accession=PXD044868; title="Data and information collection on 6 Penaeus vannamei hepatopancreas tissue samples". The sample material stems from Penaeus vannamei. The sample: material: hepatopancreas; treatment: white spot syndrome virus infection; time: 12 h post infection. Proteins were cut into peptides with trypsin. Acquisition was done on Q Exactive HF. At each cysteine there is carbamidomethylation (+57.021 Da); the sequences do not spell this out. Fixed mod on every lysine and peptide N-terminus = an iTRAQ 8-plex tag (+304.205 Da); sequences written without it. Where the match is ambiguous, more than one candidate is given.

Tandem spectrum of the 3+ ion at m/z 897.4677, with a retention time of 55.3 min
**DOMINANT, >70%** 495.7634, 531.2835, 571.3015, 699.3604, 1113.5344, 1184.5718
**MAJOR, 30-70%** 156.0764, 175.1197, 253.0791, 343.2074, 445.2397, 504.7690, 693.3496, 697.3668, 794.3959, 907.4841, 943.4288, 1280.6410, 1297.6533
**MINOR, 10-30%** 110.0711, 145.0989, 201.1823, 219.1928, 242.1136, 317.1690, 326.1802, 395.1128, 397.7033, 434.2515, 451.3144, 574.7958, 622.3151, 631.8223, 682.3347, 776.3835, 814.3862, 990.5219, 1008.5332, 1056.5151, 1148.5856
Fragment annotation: y1 175.1197, y3 343.2074, y5 571.3015, y6 699.3604, y7 814.3862, y8 943.4288, y9 1056.5151, y10 1113.5344, y11 1184.5718, y12 1297.6533, b1 434.2515, b3 622.3151, b4 693.3496, b5 794.3959, b6 907.4841, b7 1008.5332, b10 1280.6410, y3-NH3 326.1802, y6-NH3 682.3347, b5-H2O 776.3835, b7-H2O 990.5219, b9-H2O 1148.5856
Peptide matches:
#1 EGMATLTASNIIAGLEDQPMPAR - high, 99%
Modified residues: only the fixed ones
Chemical formula: C107[13C]7H192N31[15N]O38S2
Mass error: +3.4 ppm
Intensity explained: 61%
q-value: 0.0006
Neutral mass: 2689.381 Da
Order not fixed by the main ion series: G2-M3, A8-N10, P19-M20, P21-A22